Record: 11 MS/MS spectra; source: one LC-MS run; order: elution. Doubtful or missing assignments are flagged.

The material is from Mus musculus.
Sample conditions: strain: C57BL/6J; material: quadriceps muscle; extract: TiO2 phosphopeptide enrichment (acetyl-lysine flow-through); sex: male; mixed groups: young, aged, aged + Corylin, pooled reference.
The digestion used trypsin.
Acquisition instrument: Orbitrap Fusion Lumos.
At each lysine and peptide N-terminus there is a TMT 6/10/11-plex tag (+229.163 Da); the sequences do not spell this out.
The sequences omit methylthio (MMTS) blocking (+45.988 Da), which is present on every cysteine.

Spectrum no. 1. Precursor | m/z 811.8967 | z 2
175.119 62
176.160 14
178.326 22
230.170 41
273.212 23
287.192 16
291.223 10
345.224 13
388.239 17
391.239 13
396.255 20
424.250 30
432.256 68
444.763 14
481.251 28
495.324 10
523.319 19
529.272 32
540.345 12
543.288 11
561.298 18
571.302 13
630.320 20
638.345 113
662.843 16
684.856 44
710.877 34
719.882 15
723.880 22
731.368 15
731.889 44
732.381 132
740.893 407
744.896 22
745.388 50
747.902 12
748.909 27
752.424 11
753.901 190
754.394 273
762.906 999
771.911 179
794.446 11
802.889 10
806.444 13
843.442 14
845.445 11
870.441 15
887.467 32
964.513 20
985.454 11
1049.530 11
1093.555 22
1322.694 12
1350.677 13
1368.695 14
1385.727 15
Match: GHVDRTS[+79.9663]ESGLR 90%; else GHVDRT[+79.9663]SESGLR 5%
The site of the modification is ambiguous.
PTMs: phosphorylation on S7
Elemental formula: C60[13C]4H109N21[15N]O25P
Error: +0.7 ppm
From protein: Protein PHTF2 (Phtf2, Q8CB19)
Species: Mus musculus
Order taken from the database: T6-S7, G10-L11
Peak identities, assuming the first: 175.12 y1 | 230.17 intact tag | 287.19 b1 | 345.22 y3 | 396.26 a2 | 424.25 b2 | 432.26 y4 | 495.32 a3 | 523.32 b3 | 543.29 y5-H2O | 561.30 y5 | 630.32 y6-H3PO4 | 638.35 b4 | 731.37 y7-H3PO4 | 762.91 precursor-H3PO4++ | 794.45 b5 | 802.89 precursor-H2O++ | 887.47 y8-H3PO4 | 964.51 b7-H3PO4 | 985.45 y8 | 1093.56 b8-H3PO4

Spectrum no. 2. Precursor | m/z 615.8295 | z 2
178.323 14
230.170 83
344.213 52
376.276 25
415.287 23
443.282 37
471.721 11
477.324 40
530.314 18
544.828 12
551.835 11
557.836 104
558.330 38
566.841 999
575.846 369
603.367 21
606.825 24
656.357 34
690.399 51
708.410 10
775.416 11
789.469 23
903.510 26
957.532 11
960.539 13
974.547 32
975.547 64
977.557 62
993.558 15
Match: NVSGS[+79.9663]TK 95%
PTMs: phosphorylation on S5
Elemental formula: C43[13C]8H90N11[15N]2O19P
Error: +1.8 ppm
From protein: Titin (Ttn, A2ASS6)
Species: Mus musculus
Order taken from the database: G4-S5
Peak identities: 230.17 intact tag | 344.21 b1 | 376.28 y1 | 415.29 a2 | 443.28 b2 | 477.32 y2 | 530.31 b3 | 566.84 precursor-H3PO4++ | 603.37 y4-H3PO4 | 606.83 precursor-H2O++ | 656.36 b5-H3PO4 | 690.40 y5-H3PO4 | 789.47 y6-H3PO4

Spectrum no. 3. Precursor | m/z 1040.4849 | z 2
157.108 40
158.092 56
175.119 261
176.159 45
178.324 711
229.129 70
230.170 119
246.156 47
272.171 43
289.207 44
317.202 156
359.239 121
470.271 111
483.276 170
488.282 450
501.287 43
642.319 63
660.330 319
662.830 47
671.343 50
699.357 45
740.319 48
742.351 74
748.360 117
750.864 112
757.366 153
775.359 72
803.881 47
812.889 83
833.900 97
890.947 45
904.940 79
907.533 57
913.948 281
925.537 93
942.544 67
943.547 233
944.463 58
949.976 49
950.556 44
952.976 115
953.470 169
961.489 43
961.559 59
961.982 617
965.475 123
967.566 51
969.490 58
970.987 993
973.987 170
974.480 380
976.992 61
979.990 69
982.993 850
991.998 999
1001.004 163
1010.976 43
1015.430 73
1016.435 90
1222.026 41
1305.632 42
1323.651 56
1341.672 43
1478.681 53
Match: SPS[+79.9663]PGRREEDGDELAR 98%
PTMs: phosphorylation on S3
Elemental formula: C78[13C]4H136N26[15N]O34P
Error: -1.6 ppm
From protein: Oxygen-dependent coproporphyrinogen-III oxidase, mitochondrial (Cpox, P36552)
Species: Mus musculus
Order taken from the database: P2-E9, G11-D12
Peak identities: 157.11 y1-H2O | 158.09 y1-NH3 | 175.12 y1 | 229.13 y2-NH3 | 230.17 intact tag | 246.16 y2 | 289.21 a1 | 317.20 b1 | 359.24 y3 | 470.27 y4-H2O | 483.28 b3-H3PO4 | 488.28 y4 | 642.32 y6-H2O | 660.33 y6 | 775.36 y7 | 1015.43 y9-H2O | 1016.44 y9-H2O isotope

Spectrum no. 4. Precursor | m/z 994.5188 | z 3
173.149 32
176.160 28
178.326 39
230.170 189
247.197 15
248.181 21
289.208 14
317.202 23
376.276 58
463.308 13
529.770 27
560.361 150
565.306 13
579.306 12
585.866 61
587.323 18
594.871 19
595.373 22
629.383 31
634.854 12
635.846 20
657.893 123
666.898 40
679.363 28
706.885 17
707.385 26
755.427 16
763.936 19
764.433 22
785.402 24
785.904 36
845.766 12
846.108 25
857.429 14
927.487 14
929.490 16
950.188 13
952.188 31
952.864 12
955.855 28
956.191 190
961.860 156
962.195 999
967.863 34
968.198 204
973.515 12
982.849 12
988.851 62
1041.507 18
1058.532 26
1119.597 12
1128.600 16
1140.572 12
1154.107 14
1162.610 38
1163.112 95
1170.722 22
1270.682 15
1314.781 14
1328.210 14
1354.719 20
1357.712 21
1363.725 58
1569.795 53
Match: SPERTEEVLSPDGSPSKS[+79.9663]PSK 90%; else SPERTEEVLSPDGSPS[+79.9663]KSPSK 10%
The site of the modification is ambiguous.
PTMs: phosphorylation on S18
Elemental formula: C116[13C]12H213N29[15N]3O46P
Error: -0.6 ppm
From protein: Gamma-adducin (Add3, Q9QYB5)
Species: Mus musculus
Order taken from the database: P2-E6, P11-D12, G13-S14, P15-S18
Peak identities, assuming the first: 230.17 intact tag | 289.21 a1 | 317.20 b1 | 376.28 y1 | 463.31 y2 | 529.77 b7++ | 560.36 y3 | 579.31 b8++ | 585.87 y7-H3PO4++ | 629.38 y4-H3PO4 | 634.85 y7++ | 635.85 b9++ | 657.89 y9-H3PO4++ | 679.36 b10++ | 706.89 y9++ | 707.39 y9++ isotope | 763.94 y11-H3PO4++ | 764.43 y11-H3PO4++ isotope | 785.40 b12++ | 785.90 b12++ isotope | 857.43 b14++ | 929.49 b6 | 961.86 precursor-H3PO4+++ | 988.85 precursor-NH3+++ | 1041.51 b7-NH3 | 1058.53 b7 | 1119.60 b17-NH3++ | 1140.57 b8-NH3 | 1162.61 b18-H3PO4++ | 1163.11 b18-H3PO4++ isotope | 1170.72 y7-H3PO4 | 1270.68 b9 | 1314.78 y9-H3PO4 | 1357.71 b10 | 1569.80 b12

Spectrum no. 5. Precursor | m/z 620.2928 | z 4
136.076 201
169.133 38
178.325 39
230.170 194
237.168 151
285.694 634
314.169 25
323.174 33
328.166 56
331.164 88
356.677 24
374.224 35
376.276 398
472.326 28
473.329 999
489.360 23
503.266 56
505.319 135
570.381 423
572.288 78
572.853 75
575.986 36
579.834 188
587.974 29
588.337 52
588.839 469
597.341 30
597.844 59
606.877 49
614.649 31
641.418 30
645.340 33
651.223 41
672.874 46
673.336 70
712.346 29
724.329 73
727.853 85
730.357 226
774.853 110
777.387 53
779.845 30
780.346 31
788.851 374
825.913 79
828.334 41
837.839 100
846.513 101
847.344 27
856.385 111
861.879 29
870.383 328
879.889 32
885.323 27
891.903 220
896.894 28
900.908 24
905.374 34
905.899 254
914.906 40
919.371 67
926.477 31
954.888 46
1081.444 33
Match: GSES[+79.9663]TGPVTCRDEYAPPK 85%; else GSEST[+79.9663]GPVTCRDEYAPPK 15%
The site of the modification is ambiguous.
PTMs: phosphorylation on S4
Elemental formula: C96[13C]8H167N24[15N]2O37PS2
Error: +1.9 ppm
From protein: Titin (Ttn, A2ASS6)
Species: Mus musculus
Order taken from the database: G1-S2, S4-G6, T9-E13
Peak identities, assuming the first: 136.08 imm(Y) | 230.17 intact tag | 237.17 y2++ | 285.69 y3++ | 374.22 b2 | 376.28 y1 | 473.33 y2 | 503.27 b3 | 570.38 y3 | 572.29 b4-H3PO4 | 641.42 y4 | 673.34 b5-H3PO4 | 724.33 b12-H3PO4++ | 727.85 y10++ | 730.36 b6-H3PO4 | 777.39 y11++ | 788.85 b13-H3PO4++ | 825.91 y12++ | 828.33 b6 | 837.84 b13++ | 870.38 b14-H3PO4++ | 905.90 b15-H3PO4++ | 919.37 b14++ | 926.48 b8-H3PO4 | 954.89 b15++

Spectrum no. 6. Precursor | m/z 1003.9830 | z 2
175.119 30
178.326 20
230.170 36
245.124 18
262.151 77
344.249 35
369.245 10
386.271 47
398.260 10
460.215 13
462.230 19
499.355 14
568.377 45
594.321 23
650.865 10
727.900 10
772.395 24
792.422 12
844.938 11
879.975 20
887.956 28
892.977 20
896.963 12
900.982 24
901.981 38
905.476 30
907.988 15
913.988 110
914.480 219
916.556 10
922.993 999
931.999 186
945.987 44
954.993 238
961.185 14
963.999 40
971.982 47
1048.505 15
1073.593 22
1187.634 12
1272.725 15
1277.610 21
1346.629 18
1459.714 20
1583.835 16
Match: RLS[+79.9663]TQFENLM[+15.9949]AESR 90%; else RLST[+79.9663]QFENLM[+15.9949]AESR 10%
The site of the modification is ambiguous.
PTMs: phosphorylation on S3 and oxidation on M10
Elemental formula: C78[13C]4H137N23[15N]O30PS
Error: +1.0 ppm
From protein: Syncoilin (Sync, Q9EPM5)
Species: Mus musculus
Order taken from the database: S3-M10, A11-E12
Peak identities, assuming the first: 175.12 y1 | 230.17 intact tag | 245.12 y2-NH3 | 262.15 y2 | 386.27 b1 | 462.23 y4 | 499.36 b2 | 568.38 b3-H3PO4 | 594.32 b8-H3PO4++ | 650.87 b9-H3PO4++ | 772.40 y7-CH4SO | 954.99 precursor-H3PO4++ | 971.98 precursor-CH4SO++ | 1048.51 y9-CH4SO | 1073.59 b7-H3PO4 | 1187.63 b8-H3PO4 | 1277.61 y11-CH4SO

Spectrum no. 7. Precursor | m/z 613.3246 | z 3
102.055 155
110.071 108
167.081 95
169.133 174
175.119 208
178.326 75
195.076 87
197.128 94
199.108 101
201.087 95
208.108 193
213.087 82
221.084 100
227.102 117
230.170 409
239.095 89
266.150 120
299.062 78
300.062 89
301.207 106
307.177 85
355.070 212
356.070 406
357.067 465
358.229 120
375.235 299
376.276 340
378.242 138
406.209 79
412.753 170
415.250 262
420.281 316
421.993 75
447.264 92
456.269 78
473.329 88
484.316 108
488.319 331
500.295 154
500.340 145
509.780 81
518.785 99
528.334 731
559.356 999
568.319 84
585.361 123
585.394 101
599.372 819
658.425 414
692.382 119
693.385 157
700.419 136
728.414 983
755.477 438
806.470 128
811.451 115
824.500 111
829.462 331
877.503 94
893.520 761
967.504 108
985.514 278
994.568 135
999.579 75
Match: QGLAETSS[+79.9663]PVAISLR 98%
PTMs: phosphorylation on S8
Elemental formula: C73[13C]4H134N20[15N]O28P
Error: -1.6 ppm
From protein: Pericentriolar material 1 protein (Pcm1, Q9R0L6)
Species: Mus musculus
Order taken from the database: S7-S8, S13-L14
Peak identities: 102.06 imm(E) | 169.13 internal PV-CO | 175.12 y1 | 197.13 internal PV | 201.09 internal AE | 230.17 intact tag | 358.23 b1 | 375.24 y3 | 378.24 y7++ | 412.75 y8-H3PO4++ | 415.25 b2 | 456.27 y9-H3PO4++ | 488.32 y4 | 500.34 a3 | 528.33 b3 | 559.36 y5 | 599.37 b4 | 658.43 y6 | 700.42 a5 | 728.41 b5 | 755.48 y7 | 811.45 b6-H2O | 824.50 y8-H3PO4 | 829.46 b6 | 985.51 b8-H3PO4

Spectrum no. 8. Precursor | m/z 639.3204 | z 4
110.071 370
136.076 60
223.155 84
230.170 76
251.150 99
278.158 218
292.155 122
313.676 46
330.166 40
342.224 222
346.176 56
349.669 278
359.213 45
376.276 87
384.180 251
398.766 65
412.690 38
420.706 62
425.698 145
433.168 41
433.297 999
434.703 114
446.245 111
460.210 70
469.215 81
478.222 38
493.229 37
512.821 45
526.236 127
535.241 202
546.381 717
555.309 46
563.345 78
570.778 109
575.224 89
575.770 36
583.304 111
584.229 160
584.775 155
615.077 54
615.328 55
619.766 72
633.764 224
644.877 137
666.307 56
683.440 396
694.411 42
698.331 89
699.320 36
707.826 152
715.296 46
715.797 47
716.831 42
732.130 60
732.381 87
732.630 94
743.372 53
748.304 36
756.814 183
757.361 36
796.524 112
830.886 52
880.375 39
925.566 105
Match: ESHDS[+79.9663]TSNVYTVELHIGK 98%
PTMs: phosphorylation on S5
Elemental formula: C102[13C]8H175N26[15N]2O39P
Error: +0.3 ppm
From protein: Myosin-binding protein C, fast-type (Mybpc2, Q5XKE0)
Species: Mus musculus
Order taken from the database: T6-N8
Peak identities: 110.07 imm(H) | 136.08 imm(Y) | 223.16 internal LH-CO | 230.17 intact tag | 251.15 internal LH | 292.16 b3++ | 330.17 internal TVE | 342.22 y4++ | 349.67 b4++ | 359.21 b1 | 376.28 y1 | 384.18 b5-H3PO4++ | 398.77 y5++ | 433.17 b5++ | 433.30 y2 | 434.70 b6-H3PO4++ | 446.25 b2 | 478.22 b7-H3PO4++ | 493.23 internal YTVE | 512.82 y7++ | 535.24 b8-H3PO4++ | 546.38 y3 | 555.31 a3 | 563.35 y8++ | 575.22 b8-H2O++ | 583.30 b3 | 584.23 b8++ | 584.78 b9-H3PO4++ | 633.76 b9++ | 644.88 y9++ | 666.31 b10-H3PO4++ | 683.44 y4 | 694.41 y10++ | 698.33 b4 | 715.30 b10++ | 715.80 b10++ isotope | 716.83 b11-H3PO4++ | 756.81 b11-H2O++ | 796.52 y5 | 830.89 b13-H3PO4++ | 925.57 y6

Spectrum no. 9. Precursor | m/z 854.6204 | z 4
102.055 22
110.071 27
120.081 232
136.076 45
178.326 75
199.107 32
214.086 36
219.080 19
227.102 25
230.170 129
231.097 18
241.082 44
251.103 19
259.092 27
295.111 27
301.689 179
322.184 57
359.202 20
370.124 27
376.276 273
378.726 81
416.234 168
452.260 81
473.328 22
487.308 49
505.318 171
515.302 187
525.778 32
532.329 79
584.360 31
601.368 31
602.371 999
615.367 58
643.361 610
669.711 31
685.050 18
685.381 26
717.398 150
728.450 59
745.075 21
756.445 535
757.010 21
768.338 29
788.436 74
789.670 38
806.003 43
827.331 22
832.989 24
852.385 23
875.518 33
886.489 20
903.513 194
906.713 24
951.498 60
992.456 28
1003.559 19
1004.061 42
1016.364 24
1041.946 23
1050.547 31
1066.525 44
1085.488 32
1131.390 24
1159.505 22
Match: ADVQLFM[+15.9949]ADDAYS[+79.9663]HHS[+79.9663]GVDYADPEK 40%; else ADVQLFM[+15.9949]ADDAY[+79.9663]SHHS[+79.9663]GVDYADPEK 35%; else ADVQLFM[+15.9949]ADDAY[+79.9663]S[+79.9663]HHSGVDYADPEK 25%
The site of the modification is ambiguous.
Peak identities, assuming the first: 102.06 imm(E) | 110.07 imm(H) | 120.08 imm(F) | 136.08 imm(Y) | 199.11 internal PE-CO | 219.08 internal M[+15.9949]A | 227.10 internal PE | 230.17 intact tag | 295.11 internal FM[+15.9949] | 301.69 y3++ | 359.20 y4++ | 376.28 y1 | 416.23 b2 | 487.31 a3 | 505.32 y2 | 515.30 b3 | 584.36 y3-H2O | 602.37 y3 | 615.37 a4 | 643.36 b4 | 717.40 y4 | 728.45 a5 | 756.45 b5 | 788.44 y5 | 875.52 a6 | 886.49 b6-NH3 | 903.51 b6 | 951.50 y6 | 1050.55 b7 | 1066.53 y7

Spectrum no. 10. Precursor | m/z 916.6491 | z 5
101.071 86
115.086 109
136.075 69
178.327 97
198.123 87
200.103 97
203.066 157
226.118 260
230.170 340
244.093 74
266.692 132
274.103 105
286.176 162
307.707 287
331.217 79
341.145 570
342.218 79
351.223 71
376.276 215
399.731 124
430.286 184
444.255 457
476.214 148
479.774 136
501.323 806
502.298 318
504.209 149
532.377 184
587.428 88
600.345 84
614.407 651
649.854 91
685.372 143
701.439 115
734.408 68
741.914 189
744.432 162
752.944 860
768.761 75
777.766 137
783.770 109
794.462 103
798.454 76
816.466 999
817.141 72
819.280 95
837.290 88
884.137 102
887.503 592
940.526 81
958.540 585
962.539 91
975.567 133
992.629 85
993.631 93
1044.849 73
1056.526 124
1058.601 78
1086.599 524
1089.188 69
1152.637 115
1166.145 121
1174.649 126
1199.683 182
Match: TVAISDAAQLPQDYCTT[+79.9663]PGGTLFSTT[+79.9663]PGGTRIIYDRK 50%; else TVAISDAAQLPQDY[+79.9663]CTTPGGTLFSTT[+79.9663]PGGTRIIYDRK 15%; else TVAISDAAQLPQDYCT[+79.9663]TPGGTLFSTT[+79.9663]PGGTRIIYDRK 10%; else none of these 25%
The site of the modification is ambiguous.
Peak identities, assuming the first: 101.07 imm(Q) | 136.08 imm(Y) | 198.12 internal PQ-CO | 200.10 internal AQ | 203.07 internal SD | 226.12 internal PQ | 230.17 intact tag | 244.09 internal QD | 266.69 y2++ | 274.10 internal SDA | 331.22 b1 | 341.15 internal PQD | 376.28 y1 | 430.29 b2 | 501.32 b3 | 502.30 y11+++ | 504.21 internal PQDY | 532.38 y2 | 614.41 b4 | 701.44 b5 | 744.43 y11-NH3++ | 752.94 y11++ | 794.46 y12-H3PO4++ | 798.45 b6-H2O | 816.47 b6 | 887.50 b7 | 940.53 b8-H2O | 958.54 b8 | 1058.60 a9 | 1086.60 b9 | 1174.65 y20-H3PO4++ | 1199.68 b10

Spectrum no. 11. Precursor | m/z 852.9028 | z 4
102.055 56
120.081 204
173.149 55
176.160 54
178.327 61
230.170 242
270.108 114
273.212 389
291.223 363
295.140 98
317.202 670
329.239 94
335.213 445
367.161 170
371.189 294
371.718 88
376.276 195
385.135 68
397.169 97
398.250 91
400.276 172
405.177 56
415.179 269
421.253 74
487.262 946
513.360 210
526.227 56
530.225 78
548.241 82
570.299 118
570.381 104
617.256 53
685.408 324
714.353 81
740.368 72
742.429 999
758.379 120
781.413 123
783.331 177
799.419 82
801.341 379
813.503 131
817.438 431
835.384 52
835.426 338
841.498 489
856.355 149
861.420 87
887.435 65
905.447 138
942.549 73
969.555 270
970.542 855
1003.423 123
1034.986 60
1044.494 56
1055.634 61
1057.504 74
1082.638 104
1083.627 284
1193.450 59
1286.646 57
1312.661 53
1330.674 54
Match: VALGDGVQLPPGDYSTT[+79.9663]PGGTLFSTT[+79.9663]PGGTR 40%; else VALGDGVQLPPGDY[+79.9663]STTPGGTLFSTT[+79.9663]PGGTR 15%; else VALGDGVQLPPGDYS[+79.9663]TTPGGTLFSTT[+79.9663]PGGTR 15%; else VALGDGVQLPPGDYST[+79.9663]TPGGTLFSTT[+79.9663]PGGTR 10%; else none of these 20%
The site of the modification is ambiguous.
From protein: Eukaryotic translation initiation factor 4E-binding protein 1 (Eif4ebp1, Q60876)
Species: Mus musculus
Peak identities, assuming the first: 120.08 imm(F) | 230.17 intact tag | 270.11 internal PGD | 329.24 b1 | 367.16 internal PPGD | 400.28 b2 | 487.26 y5 | 513.36 b3 | 530.23 internal PPGDY | 570.30 y6-H3PO4 | 570.38 b4 | 617.26 internal PPGDYS | 685.41 b5 | 742.43 b6 | 758.38 y8-H3PO4 | 813.50 a7 | 841.50 b7 | 856.36 y8 | 905.45 y9-H3PO4 | 969.56 b8 | 1003.42 y9 | 1082.64 b9 | 1330.67 y14-H3PO4